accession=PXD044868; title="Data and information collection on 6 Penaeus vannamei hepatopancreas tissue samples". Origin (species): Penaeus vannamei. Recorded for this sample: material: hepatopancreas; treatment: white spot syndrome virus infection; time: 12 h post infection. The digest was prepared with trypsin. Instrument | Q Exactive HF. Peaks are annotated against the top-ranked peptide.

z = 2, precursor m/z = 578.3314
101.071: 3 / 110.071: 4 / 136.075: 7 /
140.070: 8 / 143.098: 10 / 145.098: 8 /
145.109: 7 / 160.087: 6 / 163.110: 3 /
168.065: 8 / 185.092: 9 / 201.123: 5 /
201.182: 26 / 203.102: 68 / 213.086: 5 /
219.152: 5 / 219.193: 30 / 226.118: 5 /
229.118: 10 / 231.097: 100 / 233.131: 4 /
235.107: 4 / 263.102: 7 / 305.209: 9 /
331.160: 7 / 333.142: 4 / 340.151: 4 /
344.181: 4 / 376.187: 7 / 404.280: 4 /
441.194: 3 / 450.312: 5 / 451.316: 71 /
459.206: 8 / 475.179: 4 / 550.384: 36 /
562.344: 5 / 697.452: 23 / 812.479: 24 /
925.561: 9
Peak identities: 451.316 y1+ | 550.384 y2+ | 697.452 y3+ | 812.479 y4+ | 925.561 y5+ | 231.097 b2+ | 344.181 b3+ | 459.206 b4+ | 213.086 b2-H2O+ | 441.194 b4-H2O+ | 203.102 a2+ | 201.123 int ID-CO | 229.118 int ID | 235.107 int DF-CO | 263.102 int DF | 376.187 int IDF | 305.209 intact tag
Best match: TEIDFVK(+304.21) (prob. 0.98)
PTMs: an iTRAQ 8-plex tag on K7; Chemical formula: C46[13C]7H86N11[15N]O16; Bond coverage: 5 of 6; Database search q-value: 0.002; Species: Penaeus vannamei